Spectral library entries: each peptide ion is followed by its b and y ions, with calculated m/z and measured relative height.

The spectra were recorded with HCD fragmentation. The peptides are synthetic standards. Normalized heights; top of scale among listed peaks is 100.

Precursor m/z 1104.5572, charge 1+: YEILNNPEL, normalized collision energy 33
132.102	1	y(1)
261.145	4	y(2)
293.113	100	b(2)
358.197	77	y(3)
406.197	47	b(3)
472.240	10	y(4)
519.281	6	b(4)
586.283	1	y(5)
633.324	6	b(5)
699.367	1	y(6)
747.367	4	b(6)
973.463	1	b(8)

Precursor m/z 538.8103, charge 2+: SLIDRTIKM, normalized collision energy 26
150.058	25	y(1)
201.123	41	b(2)
278.153	39	y(2)
314.207	4	b(3)
324.697	1	y(5)^2+
382.210	1	y(6)^2+
391.237	2	y(3)
429.234	5	b(4)
438.752	27	y(7)^2+
464.285	13	b(8)^2+
495.294	8	y(8)^2+
585.336	3	b(5)
648.386	11	y(5)
686.383	11	b(6)
763.413	26	y(6)
799.467	100	b(7)
876.497	48	y(7)
927.562	19	b(8)

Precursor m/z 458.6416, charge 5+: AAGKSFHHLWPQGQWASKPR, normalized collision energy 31
110.071	74	imm. H
143.081	23	b(2)
175.119	29	y(1)
244.153	4	y(4)^2+
272.172	50	y(2)
279.672	10	y(5)^2+
328.198	3	b(4)
372.711	32	y(6)^2+
379.198	21	b(10)^3+
385.540	45	y(10)^3+
400.267	21	y(3)
411.549	4	b(11)^3+
418.712	64	b(8)^2+
436.741	5	y(7)^2+
454.235	4	b(12)^3+
465.251	76	y(8)^2+
475.254	87	b(9)^2+
487.299	100	y(4)
529.281	35	y(9)^2+
558.336	99	y(5)
568.293	66	b(10)^2+
577.807	87	y(10)^2+
616.820	19	b(11)^2+
670.847	6	y(11)^2+
699.357	36	b(7)
727.389	7	y(12)^2+
744.415	64	y(6)
836.416	10	b(8)
872.474	8	y(7)
929.495	24	y(8)
949.500	9	b(9)

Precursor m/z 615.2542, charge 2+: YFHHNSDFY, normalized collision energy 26
182.081	41	y(1)
311.139	5	b(2)
329.150	35	y(2)
393.670	5	b(6)^2+
444.177	2	y(3)
448.198	9	b(3)
451.183	100	b(7)^2+
460.188	5	y(7)^2+
524.717	90	b(8)^2+
531.209	1	y(4)
533.722	7	y(8)^2+
585.257	9	b(4)
699.300	10	b(5)
782.310	7	y(6)
786.332	9	b(6)
901.359	94	b(7)
919.369	20	y(7)
1048.427	48	b(8)
1066.438	7	y(8)

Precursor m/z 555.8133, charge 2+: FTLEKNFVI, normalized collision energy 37
132.102	97	y(1)
231.170	30	y(2)
249.123	98	b(2)
491.250	48	b(4)
619.345	21	b(5)
620.377	27	y(5)
733.388	100	b(6)
749.419	12	y(6)
880.456	66	b(7)
979.525	6	b(8)

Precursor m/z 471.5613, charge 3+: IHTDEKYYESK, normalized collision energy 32
147.113	45	y(1)
234.145	100	y(2)
251.150	89	b(2)
352.198	10	b(3)
363.187	23	y(3)
409.208	8	y(6)^2+
444.217	4	b(7)^2+
467.225	33	b(4)
473.729	23	y(7)^2+
526.251	75	y(4)
531.243	7	y(8)^2+
581.767	36	y(9)^2+
596.267	19	b(5)
650.296	28	y(10)^2+
689.314	78	y(5)
724.362	5	b(6)
817.409	8	y(6)
946.452	5	y(7)
1061.479	5	y(8)
1162.526	4	y(9)

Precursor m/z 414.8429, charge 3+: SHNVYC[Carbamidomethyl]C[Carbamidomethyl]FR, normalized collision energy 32
175.119	36	y(1)
225.098	76	b(2)
241.613	2	y(3)^2+
321.628	5	y(4)^2+
322.187	32	y(2)
339.141	96	b(3)
438.210	92	b(4)
482.218	85	y(3)
601.273	13	b(5)
642.249	100	y(4)
761.304	1	b(6)
805.312	5	y(5)

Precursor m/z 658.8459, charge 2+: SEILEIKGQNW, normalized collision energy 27
205.097	16	y(1)
217.082	100	b(2)
319.140	18	y(2)
330.166	81	b(3)
437.725	1	y(7)^2+
443.250	16	b(4)
447.199	1	y(3)
494.267	2	y(8)^2+
499.779	1	b(9)^2+
504.220	4	y(4)
550.809	6	y(9)^2+
556.801	1	b(10)^2+
572.293	19	b(5)
632.315	30	y(5)
685.377	6	b(6)
745.399	33	y(6)
813.472	1	b(7)
870.493	1	b(8)
874.442	47	y(7)
987.526	45	y(8)
998.552	8	b(9)
1100.610	12	y(9)
1112.595	8	b(10)

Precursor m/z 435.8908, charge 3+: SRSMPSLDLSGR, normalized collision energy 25
175.119	8	y(1)
216.632	2	y(4)^2+
232.140	10	y(2)
280.136	3	b(5)^2+
319.172	50	y(3)
323.652	4	b(6)^2+
380.195	4	b(7)^2+
422.730	4	y(8)^2+
432.257	49	y(4)
462.213	37	b(4)
547.283	100	y(5)
646.298	56	b(6)
660.367	18	y(6)
747.400	3	y(7)
759.382	12	b(7)
874.409	24	b(8)

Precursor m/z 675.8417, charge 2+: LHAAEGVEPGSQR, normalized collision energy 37
175.119	10	y(1)
251.150	100	b(2)
303.178	2	y(2)
322.187	43	b(3)
390.210	2	y(3)
393.224	7	b(4)
447.231	2	y(4)
522.267	3	b(5)
544.284	62	y(5)
579.289	2	b(6)
619.300	13	y(12)^2+
673.326	9	y(6)
678.357	2	b(7)
772.395	5	y(7)
807.400	1	b(8)
829.416	34	y(8)
958.459	21	y(9)
1029.496	45	y(10)
1100.533	75	y(11)
1237.592	1	y(12)

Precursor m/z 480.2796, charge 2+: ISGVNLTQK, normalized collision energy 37
147.113	68	y(1)
201.123	26	b(2)
258.145	79	b(3)
275.171	15	y(2)
376.219	53	y(3)
489.303	24	y(4)
603.346	36	y(5)
759.436	79	y(7)
846.468	100	y(8)

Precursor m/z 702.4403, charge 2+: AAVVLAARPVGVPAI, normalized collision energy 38
132.102	7	y(1)
143.081	15	b(2)
203.139	18	y(2)
242.150	73	b(3)
300.192	100	y(3)
341.218	18	b(4)
399.260	2	y(4)
454.302	8	b(5)
525.340	5	b(6)
596.377	3	b(7)
652.403	5	y(7)
752.478	16	b(8)
808.504	11	y(8)
879.541	25	y(9)
948.599	3	b(10)
950.578	55	y(10)
1005.620	24	b(11)
1063.662	49	y(11)
1104.689	38	b(12)
1162.731	18	y(12)
1261.799	2	y(13)

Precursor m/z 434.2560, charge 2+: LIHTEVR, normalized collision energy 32
175.119	14	y(1)
227.175	3	b(2)
274.187	15	y(2)
321.172	100	y(5)^2+
364.234	9	b(3)
377.714	11	y(6)^2+
403.230	11	y(3)
465.282	1	b(4)
504.278	62	y(4)
594.325	1	b(5)
641.337	67	y(5)
754.421	4	y(6)

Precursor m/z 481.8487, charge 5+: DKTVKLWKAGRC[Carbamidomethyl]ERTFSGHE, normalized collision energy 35
148.060	100	y(1)
244.129	20	b(2)
285.119	11	y(2)
342.141	3	y(3)
343.216	3	b(6)^2+
345.177	9	b(3)
429.173	6	y(4)
444.245	12	b(4)
469.546	13	y(12)^3+
481.934	6	b(12)^3+
512.244	52	y(13)^3+
572.340	7	b(5)
574.271	76	y(14)^3+
611.965	64	y(15)^3+
654.664	61	y(16)^3+
687.686	6	y(17)^3+
703.815	13	y(12)^2+
707.706	8	b(18)^3+
767.863	16	y(13)^2+
860.902	15	y(14)^2+
917.444	10	y(15)^2+